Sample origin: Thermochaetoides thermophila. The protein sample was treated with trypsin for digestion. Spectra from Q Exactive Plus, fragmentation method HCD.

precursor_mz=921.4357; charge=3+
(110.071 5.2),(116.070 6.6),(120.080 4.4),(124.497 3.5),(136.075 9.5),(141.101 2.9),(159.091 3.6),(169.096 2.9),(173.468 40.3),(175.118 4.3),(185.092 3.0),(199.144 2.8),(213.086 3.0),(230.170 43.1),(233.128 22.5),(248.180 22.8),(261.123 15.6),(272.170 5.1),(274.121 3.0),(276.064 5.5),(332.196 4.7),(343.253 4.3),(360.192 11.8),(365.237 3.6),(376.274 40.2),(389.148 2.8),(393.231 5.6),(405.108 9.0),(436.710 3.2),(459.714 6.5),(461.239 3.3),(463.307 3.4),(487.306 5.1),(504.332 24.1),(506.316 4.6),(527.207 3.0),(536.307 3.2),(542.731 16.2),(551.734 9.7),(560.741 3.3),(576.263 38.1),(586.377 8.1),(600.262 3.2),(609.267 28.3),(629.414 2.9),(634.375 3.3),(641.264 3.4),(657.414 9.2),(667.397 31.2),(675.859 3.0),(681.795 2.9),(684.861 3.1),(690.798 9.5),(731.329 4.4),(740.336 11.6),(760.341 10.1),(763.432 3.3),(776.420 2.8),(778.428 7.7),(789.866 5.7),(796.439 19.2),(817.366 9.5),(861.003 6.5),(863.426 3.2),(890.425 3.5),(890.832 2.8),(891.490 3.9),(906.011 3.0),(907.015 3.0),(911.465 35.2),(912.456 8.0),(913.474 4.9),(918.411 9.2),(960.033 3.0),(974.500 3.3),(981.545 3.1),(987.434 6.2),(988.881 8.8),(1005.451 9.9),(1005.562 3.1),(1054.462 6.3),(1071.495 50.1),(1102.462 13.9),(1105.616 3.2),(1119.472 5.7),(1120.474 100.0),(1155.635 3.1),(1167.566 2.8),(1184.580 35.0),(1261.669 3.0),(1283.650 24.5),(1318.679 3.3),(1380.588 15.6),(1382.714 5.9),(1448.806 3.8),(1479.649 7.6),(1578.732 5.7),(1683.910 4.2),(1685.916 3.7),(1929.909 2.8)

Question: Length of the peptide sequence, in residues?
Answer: Peptide length = 20 residues.

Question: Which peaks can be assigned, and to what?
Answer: b9 = 1120.474 | y6 = 1071.495 | intact tag = 230.170 | y1 = 376.274 | b3 = 576.263 | y5 = 911.465 | y7 = 1184.580 | y3 = 667.397 | y8 = 1283.650 | y2 = 504.332 | int PY-CO = 233.128 | y4 = 796.439 | int PY = 261.123 | b11 = 1380.588 | b9-H2O = 1102.462 | int PYV = 360.192 | b5 = 760.341 | b8 = 1005.451 | Y immonium = 136.075 | b6 = 817.366 | b7 = 918.411 | int C(+57.02)DE = 405.108 | y4-H2O = 778.428 | b12 = 1479.649 | y6-NH3 = 1054.462 | b8-H2O = 987.434 | y9 = 1382.714 | b13 = 1578.732 | int C(+57.02)D = 276.064 | y2-NH3 = 487.306 | a7 = 890.425 | b2 = 461.239 | int LC(+57.02) = 274.121 | int DP = 213.086 | int PS = 185.092 | int VV = 199.144 | int LC(+57.02)D = 389.148

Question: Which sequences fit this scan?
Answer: (+229.16)-AC(+57.02)DPSGTSDPYVVLC(+57.02)DEYQK(+229.16) [99%]

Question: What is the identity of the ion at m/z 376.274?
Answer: That peak, m/z 376.274, is y1: the last residue (K), charge 1+.

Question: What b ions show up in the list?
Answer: b2, b3, b5, b6, b7, b8, b9, b11, b12 and b13.

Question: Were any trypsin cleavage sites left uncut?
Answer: No, none.

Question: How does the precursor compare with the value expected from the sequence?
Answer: The calculated m/z is 921.4400, so the error is -4.6 ppm.